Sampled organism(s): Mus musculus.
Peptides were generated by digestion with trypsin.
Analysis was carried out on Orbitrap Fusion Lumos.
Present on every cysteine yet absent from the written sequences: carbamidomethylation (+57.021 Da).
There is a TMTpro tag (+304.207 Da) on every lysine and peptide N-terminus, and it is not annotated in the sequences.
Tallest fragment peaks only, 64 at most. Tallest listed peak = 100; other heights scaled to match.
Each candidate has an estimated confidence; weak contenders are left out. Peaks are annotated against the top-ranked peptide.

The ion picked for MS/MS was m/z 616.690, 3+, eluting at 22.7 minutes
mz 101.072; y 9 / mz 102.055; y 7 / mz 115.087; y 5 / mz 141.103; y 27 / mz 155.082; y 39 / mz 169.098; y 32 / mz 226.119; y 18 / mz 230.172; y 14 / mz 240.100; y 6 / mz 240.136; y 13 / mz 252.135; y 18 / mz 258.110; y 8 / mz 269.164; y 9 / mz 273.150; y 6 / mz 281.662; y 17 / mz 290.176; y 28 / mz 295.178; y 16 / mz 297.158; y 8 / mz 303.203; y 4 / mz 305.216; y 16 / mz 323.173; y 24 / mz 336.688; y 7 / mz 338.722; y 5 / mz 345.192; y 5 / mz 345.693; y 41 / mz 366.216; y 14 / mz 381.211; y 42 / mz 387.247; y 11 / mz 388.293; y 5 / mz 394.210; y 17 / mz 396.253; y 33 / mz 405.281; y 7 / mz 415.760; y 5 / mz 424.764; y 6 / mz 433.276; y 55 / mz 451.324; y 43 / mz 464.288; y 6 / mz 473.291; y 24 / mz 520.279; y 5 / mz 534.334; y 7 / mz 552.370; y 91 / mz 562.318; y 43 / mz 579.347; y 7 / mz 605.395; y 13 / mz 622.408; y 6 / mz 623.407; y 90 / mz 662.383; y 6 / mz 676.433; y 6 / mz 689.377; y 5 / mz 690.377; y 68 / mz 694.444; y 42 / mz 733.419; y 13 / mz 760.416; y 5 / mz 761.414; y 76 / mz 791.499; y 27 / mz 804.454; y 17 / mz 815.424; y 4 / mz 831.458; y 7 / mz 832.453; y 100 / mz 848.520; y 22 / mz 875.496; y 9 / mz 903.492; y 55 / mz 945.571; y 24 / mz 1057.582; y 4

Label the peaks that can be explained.
y1 at 451.324 | y2 at 552.370 | y3 at 623.407 | y4 at 694.444 | y5 at 791.499 | y5²⁺ at 396.253 | y6 at 848.520 | y6²⁺ at 424.764 | y7 at 945.571 | y7²⁺ at 473.291 | b1 at 433.276 | b2 at 562.318 | b3 at 690.377 | b4 at 761.414 | b5 at 832.453 | b6 at 903.492 | y3-H2O at 605.395 | y3-H2O²⁺ at 303.203 | y4-H2O at 676.433 | y4-H2O²⁺ at 338.722 | y5-H2O²⁺ at 387.247 | y6-H2O²⁺ at 415.760 | y7-H2O²⁺ at 464.288 | b5-NH3 at 815.424 | a1 at 405.281 | a3 at 662.383 | a4 at 733.419 | a5 at 804.454 | a6 at 875.496 | int AP-CO at 141.103 | int PG at 155.082 | int AP at 169.098 | int APG at 226.119 | int EQ-H2O at 240.100 | int AAP at 240.136 | int PGP at 252.135 | int EQ at 258.110 | int AAPG at 297.158 | int APGP at 323.173 | int PGPAA at 394.210 | immonium Q at 101.072 | immonium E at 102.055 | tag ion at 305.216

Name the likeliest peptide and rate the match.
QEQAAAPGPAATK - 99%

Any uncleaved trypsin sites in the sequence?
It has none.

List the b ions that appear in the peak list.
b1, b2, b3, b4, b5 and b6.